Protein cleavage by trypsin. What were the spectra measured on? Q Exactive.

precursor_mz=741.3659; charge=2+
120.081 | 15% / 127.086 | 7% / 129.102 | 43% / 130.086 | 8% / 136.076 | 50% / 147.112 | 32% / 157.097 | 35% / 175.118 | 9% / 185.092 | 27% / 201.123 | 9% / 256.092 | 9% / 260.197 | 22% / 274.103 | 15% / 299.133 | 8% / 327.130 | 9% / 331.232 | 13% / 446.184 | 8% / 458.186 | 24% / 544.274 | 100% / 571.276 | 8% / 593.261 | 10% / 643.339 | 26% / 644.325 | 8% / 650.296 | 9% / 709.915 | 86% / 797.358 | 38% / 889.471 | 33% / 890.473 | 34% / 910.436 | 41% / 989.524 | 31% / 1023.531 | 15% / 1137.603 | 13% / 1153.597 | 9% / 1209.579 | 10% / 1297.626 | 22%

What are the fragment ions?
120.081 [immonium F] | 129.102 [y1-H2O] | 130.086 [y1-NH3] | 147.112 [y1] | 256.092 [b3-H2O] | 274.103 [b3] | 327.130 [b4-H2O] | 446.184 [b5] | 544.274 [y5] | 593.261 [b6] | 643.339 [y6] | 889.471 [y8] | 890.473 [y8 13C] | 1137.603 [y10]

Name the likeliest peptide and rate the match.
GDTATFFVVPDQGK
Confidence: secure
Probable co-eluting peptide: SPSGEIIFGGETMR [z=2] - 175.118 [y1] | 185.092 [b2] | 458.186 [b5] | 650.296 [y6] | 797.358 [y7] | 1023.531 [y9]